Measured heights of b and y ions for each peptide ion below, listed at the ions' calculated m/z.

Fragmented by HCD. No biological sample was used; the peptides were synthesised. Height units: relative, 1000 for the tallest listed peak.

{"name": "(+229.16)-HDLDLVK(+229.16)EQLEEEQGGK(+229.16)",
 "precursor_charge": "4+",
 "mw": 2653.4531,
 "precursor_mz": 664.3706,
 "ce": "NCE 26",
 "masses": [217.152, 245.663, 309.692, 355.687, 367.229, 374.214, 376.276, 412.229, 427.264, 433.297, 438.735, 461.763, 470.278, 482.256, 490.319, 512.964, 550.659, 593.673, 595.340, 618.377, 636.688, 640.392, 679.702, 704.914, 710.367, 722.388, 741.395, 747.420, 768.943, 823.451, 825.485, 866.978, 876.462, 890.006, 916.512, 922.520, 954.528, 1005.505, 1019.049, 1083.078, 1118.589],
 "heights": [30, 20, 60, 90, 10, 20, 70, 140, 60, 250, 10, 70, 70, 20, 1000, 200, 170, 210, 20, 390, 180, 390, 180, 250, 90, 80, 130, 120, 560, 110, 550, 50, 80, 610, 20, 40, 470, 70, 490, 20, 20],
 "label": ["y2^2", "y3^2", "y4^2", "b4^2", "b1", "y5^2", "y1", "b5^2", "b7^3", "y2", "y6^2", "b6^2", "b8^3", "b2", "y3", "b9^3", "b10^3", "b11^3", "b3", "y4", "b12^3", "b7^2", "b13^3", "b8^2", "b4", "b14^3", "b15^3", "y5", "b9^2", "b5", "b10^2", "y11^2", "y6", "b11^2", "y12^2", "b6", "b12^2", "y7", "b13^2", "b14^2", "y8"]}

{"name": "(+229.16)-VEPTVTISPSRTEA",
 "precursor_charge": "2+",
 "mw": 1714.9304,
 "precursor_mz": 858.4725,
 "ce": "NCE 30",
 "masses": [329.239, 458.281, 555.334, 656.382, 660.331, 698.904, 747.363, 749.427, 755.450, 813.949, 856.498, 860.447, 961.495, 969.582, 1056.614, 1161.611, 1258.664, 1387.706],
 "heights": [500, 1000, 80, 80, 130, 340, 190, 60, 150, 590, 150, 100, 220, 200, 210, 40, 980, 440],
 "label": ["b1", "b2", "b3", "b4", "y6", "b11^2", "y7", "b12^2", "b5", "b13^2", "b6", "y8", "y9", "b7", "b8", "y11", "y12", "y13"]}

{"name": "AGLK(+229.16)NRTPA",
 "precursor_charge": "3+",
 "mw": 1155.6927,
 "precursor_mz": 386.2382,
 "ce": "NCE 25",
 "masses": [129.066, 187.108, 242.150, 288.155, 300.208, 435.280, 444.257, 458.282, 485.803, 514.824, 534.330, 543.335, 558.299],
 "heights": [80, 440, 80, 70, 90, 340, 50, 1000, 500, 500, 40, 840, 550],
 "label": ["b2", "y2", "b3", "y3", "b4^2", "b6^2", "y4", "y6^2", "b7^2", "y7^2", "b8^2", "y8^2", "y5"]}

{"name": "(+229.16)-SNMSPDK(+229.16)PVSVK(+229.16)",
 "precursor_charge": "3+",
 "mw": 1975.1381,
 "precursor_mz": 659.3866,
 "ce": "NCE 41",
 "masses": [317.202, 376.276, 431.245, 475.344, 558.381, 562.286, 562.376, 609.831, 615.895, 649.318, 658.358, 661.445, 664.421, 707.892, 751.408, 758.497, 773.457, 830.479, 861.397, 1218.655, 1327.835],
 "heights": [280, 680, 450, 260, 890, 410, 570, 330, 30, 560, 70, 150, 220, 130, 130, 830, 40, 30, 1000, 30, 70],
 "label": ["b1", "y1", "b2", "y2", "y6^2", "b3", "y3", "b7^2", "y7^2", "b4", "b8^2", "y4", "y8^2", "b9^2", "b10^2", "y5", "y10^2", "y11^2", "b6", "b7", "y8"]}

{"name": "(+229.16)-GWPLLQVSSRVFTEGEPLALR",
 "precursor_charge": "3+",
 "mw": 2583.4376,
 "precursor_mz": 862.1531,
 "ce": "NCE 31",
 "masses": [175.119, 287.192, 288.203, 473.271, 569.377, 677.396, 683.408, 698.420, 726.930, 755.441, 796.492, 800.464, 830.954, 884.484, 894.984, 915.509, 924.550, 944.020, 951.526, 985.531, 1008.541, 1023.619, 1056.594, 1113.610, 1132.600, 1149.128, 1149.634, 1205.670, 1231.668],
 "heights": [290, 118, 26, 382, 487, 184, 145, 39, 53, 237, 118, 105, 79, 79, 53, 342, 118, 92, 79, 118, 1000, 79, 763, 211, 145, 224, 329, 237, 92],
 "label": ["y1", "b1", "y2", "b2", "y5", "b10^2", "b4", "y6", "b11^2", "y7", "b5", "b12^2", "y15^2", "y8", "y16^2", "b14^2", "b6", "b15^2", "y17^2", "y9", "b16^2", "b7", "y19^2", "b18^2", "y10", "b19^2", "y20^2", "b20^2", "y11"]}

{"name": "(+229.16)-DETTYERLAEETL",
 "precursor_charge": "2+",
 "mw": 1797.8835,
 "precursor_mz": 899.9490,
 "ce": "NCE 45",
 "masses": [132.102, 233.150, 345.197, 416.232, 474.240, 562.775, 575.287, 676.335, 719.357, 783.878, 831.457, 839.398, 960.500, 968.441, 1224.611, 1325.658, 1454.701],
 "heights": [140, 120, 1000, 30, 420, 120, 340, 670, 70, 30, 110, 350, 40, 210, 30, 40, 80],
 "label": ["y1", "y2", "b1", "y7^2", "b2", "b7^2", "b3", "b4", "b10^2", "b11^2", "y7", "b5", "y8", "b6", "y10", "y11", "y12"]}